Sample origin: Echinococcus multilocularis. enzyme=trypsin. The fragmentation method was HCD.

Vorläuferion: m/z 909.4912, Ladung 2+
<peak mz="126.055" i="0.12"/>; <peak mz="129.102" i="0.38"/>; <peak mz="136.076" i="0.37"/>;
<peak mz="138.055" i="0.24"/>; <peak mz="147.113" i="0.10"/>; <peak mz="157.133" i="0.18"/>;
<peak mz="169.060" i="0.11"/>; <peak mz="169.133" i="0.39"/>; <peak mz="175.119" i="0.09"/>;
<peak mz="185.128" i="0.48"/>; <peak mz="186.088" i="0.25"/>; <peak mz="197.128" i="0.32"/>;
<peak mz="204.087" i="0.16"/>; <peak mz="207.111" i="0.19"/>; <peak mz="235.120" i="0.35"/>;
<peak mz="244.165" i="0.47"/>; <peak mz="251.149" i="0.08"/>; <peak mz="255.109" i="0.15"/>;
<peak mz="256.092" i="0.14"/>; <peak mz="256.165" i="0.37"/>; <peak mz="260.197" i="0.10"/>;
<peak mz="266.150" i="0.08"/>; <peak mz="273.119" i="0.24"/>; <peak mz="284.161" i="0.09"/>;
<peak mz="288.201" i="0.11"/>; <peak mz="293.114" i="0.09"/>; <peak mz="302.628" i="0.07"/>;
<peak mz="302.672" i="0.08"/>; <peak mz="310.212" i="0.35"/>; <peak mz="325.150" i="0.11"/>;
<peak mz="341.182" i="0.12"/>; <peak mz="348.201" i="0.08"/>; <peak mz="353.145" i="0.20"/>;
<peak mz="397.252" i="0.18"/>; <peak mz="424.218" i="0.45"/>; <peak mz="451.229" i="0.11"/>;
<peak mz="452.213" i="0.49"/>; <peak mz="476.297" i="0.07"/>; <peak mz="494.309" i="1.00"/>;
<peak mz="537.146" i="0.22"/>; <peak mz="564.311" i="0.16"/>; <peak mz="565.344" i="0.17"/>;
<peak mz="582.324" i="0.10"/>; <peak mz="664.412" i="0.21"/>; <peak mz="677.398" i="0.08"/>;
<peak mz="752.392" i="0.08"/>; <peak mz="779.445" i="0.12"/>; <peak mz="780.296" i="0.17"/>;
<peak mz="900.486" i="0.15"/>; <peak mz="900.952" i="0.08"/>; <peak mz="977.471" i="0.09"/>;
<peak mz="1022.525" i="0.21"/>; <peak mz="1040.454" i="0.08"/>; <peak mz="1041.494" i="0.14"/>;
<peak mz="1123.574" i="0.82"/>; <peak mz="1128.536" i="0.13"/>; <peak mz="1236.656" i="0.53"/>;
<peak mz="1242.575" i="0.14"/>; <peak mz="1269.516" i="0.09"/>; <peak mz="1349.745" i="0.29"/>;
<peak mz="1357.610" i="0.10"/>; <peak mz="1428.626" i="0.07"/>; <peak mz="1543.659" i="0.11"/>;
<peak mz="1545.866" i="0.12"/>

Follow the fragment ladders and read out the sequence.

With m/z 909.4912 and charge 2+, the precursor has a neutral mass of 1816.968 Da.

Series: y; read from: C-terminus; start: water plus a proton (19.018):
y1 147.113: +128.095 = K
y2 260.197: +113.084 = L/I
y3 397.252: +137.055 = H
y4 494.309: +97.057 = P
y5 565.344: +71.035 = A
y6 664.412: +99.068 = V
y7 779.445: +115.033 = D
y9 1022.525: +243.080 = a gap that could be D + Q, or E + N
y10 1123.574: +101.049 = T
y11 1236.656: +113.082 = L/I
y12 1349.745: +113.089 = L/I
y14 1545.866: +196.121 = a gap that could be P + V
Gap from the last y ion to MH+: 272.11 = unidentified residues

Take a proton (1.007) as the start and read the b series from the N-terminus:
b2 186.088: +185.081 = a gap that could be A + N, or G + Q
b3 273.119: +87.031 = S
b(n) 582.324: +309.205 = unidentified residues

Reading, N- to C-terminus: [185.081 Da]S[196.121 Da]LLT[243.080 Da]DVAPHLK (unresolved stretches are given as masses). Mass does not tell L from I, so L stands for either.

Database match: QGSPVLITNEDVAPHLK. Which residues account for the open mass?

Gap 185.081 -> QG (185.080)
Gap 196.121 -> PV (196.121)
Gap 243.080 -> NE (243.086)
Its calculated mass is 1816.968 Da, and the precursor gives 1816.968.

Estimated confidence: very high, 99%
Ion assignments:
147.113  y1 +K
260.197  y2 +L
397.252  y3 +H
494.309  y4 +P
565.344  y5 +A
664.412  y6 +V
779.445  y7 +D
1022.525  y9 +NE
1123.574  y10 +T
1236.656  y11 +I
1349.745  y12 +L
1545.866  y14 +PV
186.088  b2 +QG
273.119  b3 +S
582.324  b6 +PVL
129.102  y1-H2O
476.297  y4-H2O
169.060  b2-NH3
255.109  b3-H2O
256.092  b3-NH3
353.145  b4-NH3
451.229  b5-H2O
452.213  b5-NH3
564.311  b6-H2O
677.398  b7-H2O
900.486  precursor-H2O²⁺
169.133  int. PV-CO
197.128  int. PV
235.120  int. PH
251.149  int. HL
266.150  int. SPV-H2O
284.161  int. SPV
310.212  int. PVL
341.182  int. GSPV
348.201  int. PHL